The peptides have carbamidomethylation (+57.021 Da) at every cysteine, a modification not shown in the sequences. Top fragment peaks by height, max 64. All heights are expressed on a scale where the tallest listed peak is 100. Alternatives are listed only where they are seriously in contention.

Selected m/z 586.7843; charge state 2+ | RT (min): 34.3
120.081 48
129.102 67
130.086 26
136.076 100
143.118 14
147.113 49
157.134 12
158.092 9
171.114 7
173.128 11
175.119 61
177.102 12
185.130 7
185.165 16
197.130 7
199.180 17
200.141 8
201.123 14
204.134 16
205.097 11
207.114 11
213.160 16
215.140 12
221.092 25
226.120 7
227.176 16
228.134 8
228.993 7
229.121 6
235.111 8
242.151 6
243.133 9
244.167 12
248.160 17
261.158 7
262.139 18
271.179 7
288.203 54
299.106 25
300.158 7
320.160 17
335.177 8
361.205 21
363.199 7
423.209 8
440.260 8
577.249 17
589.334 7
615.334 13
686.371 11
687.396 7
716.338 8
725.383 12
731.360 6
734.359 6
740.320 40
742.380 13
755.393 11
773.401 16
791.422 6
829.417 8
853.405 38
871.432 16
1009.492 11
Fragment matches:
136.076: imm(Y)
175.119: y1
740.320: y6
853.405: y7
221.092: b2
320.160: b3
1009.492: y9
158.092: y1-NH3
Peptide call: YGVLYTEGDR - almost certain, 99%
Precursor mass error: +2.6 ppm | Share of listed intensity explained: 27% | Backbone bonds with an ion: 5 of 9 | Precursor neutral mass: 1171.554 Da

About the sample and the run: Digestion of the proteins employed trypsin. The fragmentation method was HCD, and the measurements were made on Orbitrap Exploris 480.